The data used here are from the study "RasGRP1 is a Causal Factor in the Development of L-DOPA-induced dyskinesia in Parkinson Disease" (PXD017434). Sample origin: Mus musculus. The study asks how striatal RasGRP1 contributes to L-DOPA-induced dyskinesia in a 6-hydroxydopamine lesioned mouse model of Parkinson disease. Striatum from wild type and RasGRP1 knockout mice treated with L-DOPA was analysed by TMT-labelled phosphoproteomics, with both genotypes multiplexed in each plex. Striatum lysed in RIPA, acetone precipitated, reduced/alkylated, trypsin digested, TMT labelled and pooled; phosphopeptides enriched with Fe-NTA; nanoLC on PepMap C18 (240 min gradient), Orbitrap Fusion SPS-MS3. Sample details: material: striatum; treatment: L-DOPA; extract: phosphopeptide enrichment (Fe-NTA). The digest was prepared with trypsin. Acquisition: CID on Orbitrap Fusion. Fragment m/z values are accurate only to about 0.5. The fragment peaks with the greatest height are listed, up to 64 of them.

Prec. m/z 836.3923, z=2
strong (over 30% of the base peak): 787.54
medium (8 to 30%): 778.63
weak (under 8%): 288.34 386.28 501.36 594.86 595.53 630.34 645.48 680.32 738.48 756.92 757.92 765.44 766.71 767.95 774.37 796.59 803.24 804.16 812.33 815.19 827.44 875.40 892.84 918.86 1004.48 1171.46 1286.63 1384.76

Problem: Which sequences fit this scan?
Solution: {"(+229.16)-RDS(+79.97)ETEVEELR": "98%"}

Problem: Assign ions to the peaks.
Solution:
  787.54 p-H3PO4++
  827.44 p-H2O++
  1171.46 y9
  1286.63 b9-H3PO4

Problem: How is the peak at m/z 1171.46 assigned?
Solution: The peak at m/z 1171.46 is assigned to y9, which represents the last 9 residues (SETEVEELR), charge 1+.